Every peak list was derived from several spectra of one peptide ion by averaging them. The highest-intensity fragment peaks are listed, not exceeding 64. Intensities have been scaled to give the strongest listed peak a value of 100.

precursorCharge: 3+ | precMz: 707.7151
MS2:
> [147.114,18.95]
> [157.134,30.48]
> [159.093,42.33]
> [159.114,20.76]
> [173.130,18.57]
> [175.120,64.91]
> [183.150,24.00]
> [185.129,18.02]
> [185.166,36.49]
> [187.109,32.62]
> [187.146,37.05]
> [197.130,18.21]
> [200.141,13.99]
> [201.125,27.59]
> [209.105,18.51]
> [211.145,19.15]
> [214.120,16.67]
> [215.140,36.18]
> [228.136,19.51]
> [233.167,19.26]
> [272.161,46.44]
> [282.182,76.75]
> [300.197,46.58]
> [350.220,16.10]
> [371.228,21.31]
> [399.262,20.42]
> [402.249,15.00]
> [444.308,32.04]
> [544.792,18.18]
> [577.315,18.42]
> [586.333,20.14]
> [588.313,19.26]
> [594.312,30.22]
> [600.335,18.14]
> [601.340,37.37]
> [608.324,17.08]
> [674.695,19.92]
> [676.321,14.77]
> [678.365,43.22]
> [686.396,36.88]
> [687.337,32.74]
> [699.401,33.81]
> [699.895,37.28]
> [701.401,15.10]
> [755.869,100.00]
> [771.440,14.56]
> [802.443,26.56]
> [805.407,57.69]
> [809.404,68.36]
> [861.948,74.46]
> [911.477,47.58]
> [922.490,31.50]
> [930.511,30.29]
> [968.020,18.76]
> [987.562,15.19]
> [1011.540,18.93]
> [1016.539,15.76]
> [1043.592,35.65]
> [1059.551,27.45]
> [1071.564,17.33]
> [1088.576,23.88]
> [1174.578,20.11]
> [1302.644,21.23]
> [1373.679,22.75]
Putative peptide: VSLVLVHAQDHLMTSMLAR
ID confidence: 0.99
Chemical formula: C92H157N27O26S2 | Intensity explained: 54% | Bonds covered: 15 of 18 | Protein: PTS system N,N'-diacetylchitobiose-specific EIIA component (chbA, P69791) | Residues: 83-101
Fragment ions:
m/z 175.120: y1
m/z 577.315: y5
m/z 678.365: y6
m/z 809.404: y7
m/z 922.490: y8
m/z 1059.551: y9
m/z 1174.578: y10
m/z 1302.644: y11
m/z 1373.679: y12
m/z 687.337: y12^2
m/z 755.869: y13^2
m/z 805.407: y14^2
m/z 861.948: y15^2
m/z 911.477: y16^2
m/z 968.020: y17^2
m/z 1011.540: y18^2
m/z 674.695: y18^3
m/z 187.109: b2
m/z 300.197: b3
m/z 399.262: b4
m/z 600.335: b11^2
m/z 282.182: b3-18
m/z 159.114: a2
m/z 157.134: int(LA-28)
m/z 173.130: int(SL-28)
m/z 185.129: int(LA)
m/z 201.125: int(SL)
m/z 209.105: int(HA)
m/z 350.220: int(LVH)

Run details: The biological material was derived from Escherichia coli. The experiment used HCD for fragmentation.